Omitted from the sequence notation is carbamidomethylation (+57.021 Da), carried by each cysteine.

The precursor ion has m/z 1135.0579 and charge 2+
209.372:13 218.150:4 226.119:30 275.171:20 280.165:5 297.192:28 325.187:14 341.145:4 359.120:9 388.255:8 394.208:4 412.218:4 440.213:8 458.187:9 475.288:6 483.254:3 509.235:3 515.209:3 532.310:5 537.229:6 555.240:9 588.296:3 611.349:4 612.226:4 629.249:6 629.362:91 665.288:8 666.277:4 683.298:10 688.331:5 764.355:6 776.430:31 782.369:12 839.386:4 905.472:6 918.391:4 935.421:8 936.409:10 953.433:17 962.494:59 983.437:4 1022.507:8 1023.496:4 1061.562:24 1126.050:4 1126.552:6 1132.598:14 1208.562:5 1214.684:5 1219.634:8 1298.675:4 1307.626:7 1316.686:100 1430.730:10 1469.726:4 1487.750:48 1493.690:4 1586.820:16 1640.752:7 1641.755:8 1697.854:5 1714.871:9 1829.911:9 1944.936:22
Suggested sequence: GPAVN[+0.9840]N[+0.9840]QVGNPSAVGEFPGSLGAK
How sure: near certain, 99%
Modified residues: deamidation on N5 and deamidation on N6
Chemical formula: C98H153N27O35
Calculated monoisotopic mass: 2268.1022 Da
Mass error: -0.4 ppm
Backbone bonds with an ion: 20 of 23
Protein: Phycobiliprotein ApcE (apcE, Q55544)
Species: Synechocystis sp.
Annotation:
218.150 → y(2)
275.171 → y(3)
388.255 → y(4)
475.288 → y(5)
532.310 → y(6)
629.362 → y(7)
776.430 → y(8)
905.472 → y(9)
962.494 → y(10)
1061.562 → y(11)
1132.598 → y(12)
1219.634 → y(13)
1316.686 → y(14)
1430.730 → y(15)
1487.750 → y(16)
1586.820 → y(17)
1714.871 → y(18)
1829.911 → y(19)
1944.936 → y(20)
1022.507 → y(21)^2
226.119 → b(3)
325.187 → b(4)
440.213 → b(5)
555.240 → b(6)
683.298 → b(7)
782.369 → b(8)
839.386 → b(9)
953.433 → b(10)
1208.562 → b(13)
1307.626 → b(14)
1493.690 → b(16)
1640.752 → b(17)
611.349 → y(7)-18
1298.675 → y(14)-18
1469.726 → y(16)-18
1697.854 → y(18)-17
537.229 → b(6)-18
665.288 → b(7)-18
666.277 → b(7)-17
764.355 → b(8)-18
935.421 → b(10)-18
936.409 → b(10)-17
297.192 → a(4)
412.218 → a(5)
1126.050 → parent-18^2
1126.552 → parent-17^2
359.120 → internal-N[+0.9840]N[+0.9840]Q
458.187 → internal-VN[+0.9840]N[+0.9840]Q
483.254 → internal-PGSLGA
1641.755 → b(17) 13C

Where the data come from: The analysed material came from Synechocystis sp. PCC 6803 substr. GT-I. Sample conditions: strain: PCC 6803 substrain GT-I; material: cells; medium: BG-11; setting: turbidostat photobioreactor, artificial day-night light regime, 7% CO2. Protease: trypsin. These are HCD spectra acquired on Q Exactive HF.